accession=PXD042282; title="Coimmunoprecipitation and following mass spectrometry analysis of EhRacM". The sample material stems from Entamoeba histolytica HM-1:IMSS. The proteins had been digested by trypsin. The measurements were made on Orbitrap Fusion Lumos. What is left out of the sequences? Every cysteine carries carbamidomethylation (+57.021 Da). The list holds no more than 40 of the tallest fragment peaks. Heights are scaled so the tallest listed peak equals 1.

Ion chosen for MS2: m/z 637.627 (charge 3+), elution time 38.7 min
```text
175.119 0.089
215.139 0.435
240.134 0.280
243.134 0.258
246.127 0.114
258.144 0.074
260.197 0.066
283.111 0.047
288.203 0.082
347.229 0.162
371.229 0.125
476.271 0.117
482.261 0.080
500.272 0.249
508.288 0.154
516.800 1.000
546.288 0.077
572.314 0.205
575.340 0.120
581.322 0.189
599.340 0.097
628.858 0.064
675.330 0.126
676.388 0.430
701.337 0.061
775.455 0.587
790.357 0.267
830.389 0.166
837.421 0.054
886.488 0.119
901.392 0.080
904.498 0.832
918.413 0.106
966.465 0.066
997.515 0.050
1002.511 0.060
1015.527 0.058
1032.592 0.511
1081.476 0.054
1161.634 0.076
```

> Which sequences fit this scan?
KEISNEEYQDEEEIR, probability 99%

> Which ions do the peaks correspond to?
175.12 -> y1, 240.13 -> b2-H2O, 258.14 -> b2, 288.20 -> y2, 371.23 -> b3, 546.29 -> y4, 675.33 -> y5, 790.36 -> y6, 830.39 -> b7, 901.39 -> y7-NH3, 918.41 -> y7, 1081.48 -> y8
Another precursor seems to contribute: LEKEVTVESIK, charge 2, m/z 637.86; its peaks: 243.13 -> b2, 260.20 -> y2, 347.23 -> y3, 476.27 -> y4, 500.27 -> b4, 575.34 -> y5, 599.34 -> b5, 676.39 -> y6, 775.46 -> y7, 904.50 -> y8, 1015.53 -> b9, 1032.59 -> y9, 1161.63 -> y10